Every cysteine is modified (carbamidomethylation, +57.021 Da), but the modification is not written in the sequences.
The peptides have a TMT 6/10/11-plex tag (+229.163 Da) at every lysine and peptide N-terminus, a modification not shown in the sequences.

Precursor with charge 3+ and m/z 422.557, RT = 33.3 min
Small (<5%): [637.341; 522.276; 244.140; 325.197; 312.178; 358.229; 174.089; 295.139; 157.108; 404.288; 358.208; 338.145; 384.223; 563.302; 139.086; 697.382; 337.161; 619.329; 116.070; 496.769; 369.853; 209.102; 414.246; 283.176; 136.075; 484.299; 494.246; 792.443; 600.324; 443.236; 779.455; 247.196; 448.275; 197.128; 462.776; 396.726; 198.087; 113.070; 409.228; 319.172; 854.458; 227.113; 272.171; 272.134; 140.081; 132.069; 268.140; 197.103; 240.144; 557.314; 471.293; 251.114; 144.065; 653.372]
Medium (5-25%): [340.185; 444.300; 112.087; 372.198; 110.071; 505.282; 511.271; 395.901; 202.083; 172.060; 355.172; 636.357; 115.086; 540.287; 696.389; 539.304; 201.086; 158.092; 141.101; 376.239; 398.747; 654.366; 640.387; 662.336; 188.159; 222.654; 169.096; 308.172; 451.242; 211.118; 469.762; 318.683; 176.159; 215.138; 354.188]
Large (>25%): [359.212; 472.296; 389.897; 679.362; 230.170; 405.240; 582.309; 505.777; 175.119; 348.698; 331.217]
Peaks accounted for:
y1	175.119
b1	359.212
b2	472.296
b4	640.387
b5^2	398.747
b6^2	462.776
y1-H2O	157.108
y1-NH3	158.092
y2-H3PO4	244.140
y3-H3PO4	372.198
y6-H3PO4	696.389
y6-H3PO4^2	348.698
y7-H3PO4^2	405.240
b5-NH3	779.455
a1	331.217
a2	444.300
precursor-H3PO4^3	389.897
int(PA-CO)	141.101
int(PA)	169.096
int(PAR)	325.197
imm. R-NH3	112.087
intact tag	230.170
Match: EIPARQS(ph)R 99%
Mods: phosphorylation on S7 | Chemical formula: C47[13C]4H90N16[15N]O18P | Share of listed intensity explained: 50% | Cleavages seen: 6 of 7 | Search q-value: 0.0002 | Protein: Rap guanine nucleotide exchange factor 6 (RAPGEF6, Q8TEU7) | Protein positions: 132-139 | Organism: Homo sapiens | Measured neutral mass: 1264.649 Da

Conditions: Sampled organism(s): Homo sapiens. The sample: material: biliary tract cancer cells; strain: KKU-100; time: 30 min; extract: Fe(III)-IMAC phosphopeptide enrichment. Protease: trypsin. Acquisition was done on Q Exactive.